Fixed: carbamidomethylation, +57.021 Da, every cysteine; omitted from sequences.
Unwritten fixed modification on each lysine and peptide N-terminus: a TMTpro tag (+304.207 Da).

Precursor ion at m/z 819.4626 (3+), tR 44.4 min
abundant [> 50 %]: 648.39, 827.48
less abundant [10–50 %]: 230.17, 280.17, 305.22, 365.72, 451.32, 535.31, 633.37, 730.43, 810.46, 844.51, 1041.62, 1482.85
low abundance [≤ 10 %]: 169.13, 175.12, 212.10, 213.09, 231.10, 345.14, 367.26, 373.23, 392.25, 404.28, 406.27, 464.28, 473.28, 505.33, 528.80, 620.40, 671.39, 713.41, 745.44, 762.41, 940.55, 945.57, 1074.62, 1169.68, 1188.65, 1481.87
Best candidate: TELPVTENVQTIPPPYVVR
How sure: firm
Other contenders: none close
Molecular formula: C106[13C]7H183N25[15N]2O33 | Precursor error: +0.5 ppm | Intensity explained: 75% | Source protein: BRISC and BRCA1-A complex member 1 (Babam1, Q3UI43) | Protein positions: 198-216 | Protein's organism: Mus musculus | Observed mass: 2455.366 Da
Ions assigned: 175.12 is y1 +R; 633.37 is y5; 730.43 is y6 +P; 365.72 is y6++; 827.48 is y7 +P; 940.55 is y8 +I; 1041.62 is y9 +T; 1169.68 is y10 +Q; 406.27 is b1 +T; 535.31 is b2 +E; 648.39 is b3 +L; 745.44 is b4 +P; 844.51 is b5 +V; 945.57 is b6 +T; 1074.62 is b7 +E; 1188.65 is b8 +N; 713.41 is y6-NH3; 810.46 is y7-NH3; 620.40 is a3; 213.09 is internal-TE-H2O; 231.10 is internal-TE; 345.14 is internal-TEN; 305.22 is whole tag

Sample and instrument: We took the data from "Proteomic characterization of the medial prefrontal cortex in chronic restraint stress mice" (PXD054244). The sample comes from Mus musculus. The sample: material: medial prefrontal cortex. Protease: trypsin. Spectrometer: Orbitrap Fusion Lumos.